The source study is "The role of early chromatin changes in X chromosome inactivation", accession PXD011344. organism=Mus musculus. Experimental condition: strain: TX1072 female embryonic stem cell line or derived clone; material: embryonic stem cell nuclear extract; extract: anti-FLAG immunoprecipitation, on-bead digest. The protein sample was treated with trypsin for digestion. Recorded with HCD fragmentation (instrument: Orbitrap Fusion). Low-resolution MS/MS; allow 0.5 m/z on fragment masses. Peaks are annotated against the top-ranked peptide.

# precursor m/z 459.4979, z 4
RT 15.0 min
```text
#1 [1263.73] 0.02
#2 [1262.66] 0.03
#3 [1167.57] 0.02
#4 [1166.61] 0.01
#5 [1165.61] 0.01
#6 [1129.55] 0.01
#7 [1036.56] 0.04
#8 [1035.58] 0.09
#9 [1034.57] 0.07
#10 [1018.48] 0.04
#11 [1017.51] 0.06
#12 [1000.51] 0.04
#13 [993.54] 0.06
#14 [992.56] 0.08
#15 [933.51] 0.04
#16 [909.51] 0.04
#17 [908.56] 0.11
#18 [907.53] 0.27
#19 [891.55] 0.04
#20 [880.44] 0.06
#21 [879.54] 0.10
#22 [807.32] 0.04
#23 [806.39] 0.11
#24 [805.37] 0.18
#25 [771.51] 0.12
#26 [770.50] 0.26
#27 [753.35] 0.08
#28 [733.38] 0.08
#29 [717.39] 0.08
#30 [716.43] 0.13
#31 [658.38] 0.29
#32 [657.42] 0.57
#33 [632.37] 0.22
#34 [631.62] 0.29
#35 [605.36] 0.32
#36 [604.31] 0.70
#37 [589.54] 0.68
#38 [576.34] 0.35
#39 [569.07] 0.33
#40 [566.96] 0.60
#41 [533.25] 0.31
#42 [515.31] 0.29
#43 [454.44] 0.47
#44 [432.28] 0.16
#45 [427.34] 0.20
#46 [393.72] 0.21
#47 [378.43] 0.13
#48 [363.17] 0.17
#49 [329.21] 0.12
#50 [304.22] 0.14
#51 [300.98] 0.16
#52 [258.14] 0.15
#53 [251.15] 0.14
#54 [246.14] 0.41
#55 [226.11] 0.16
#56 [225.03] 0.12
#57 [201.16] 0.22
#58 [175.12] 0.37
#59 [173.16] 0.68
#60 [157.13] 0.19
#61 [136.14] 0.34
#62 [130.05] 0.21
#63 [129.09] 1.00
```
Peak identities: 175.12 is y1; 657.42 is y6; 329.21 is y6++; 770.50 is y7; 907.53 is y8; 454.44 is y8++; 1035.58 is y9; 566.96 is y10++; 378.43 is y10+++; 432.28 is b4; 604.31 is b6; 589.54 is b11++; 393.72 is b11+++; 157.13 is y1-H2O; 753.35 is y7-NH3; 1017.51 is y9-H2O; 226.11 is b2-H2O; 515.31 is b5-H2O; 129.09 is a1; 576.34 is a6; 300.98 is y5++ or b3; 533.25 is b5 or b10++; 605.36 is b6 isotope; 658.38 is y6 isotope; 771.51 is y7 isotope; 908.56 is y8 isotope; 1018.48 is y9-H2O isotope; 1036.56 is y9 isotope
Sequence: RSGMTAVPQHLGPSLQR
Assignment confidence: 99%
Lower-ranked matches: none
Calculated mass: 1833.9632 Da
Bond coverage: 8 of 16
Taxon: Mus musculus
Precursor neutral mass: 1833.962 Da
Residues whose order the peaks leave open: R1-M4, T5-A6, G12-Q16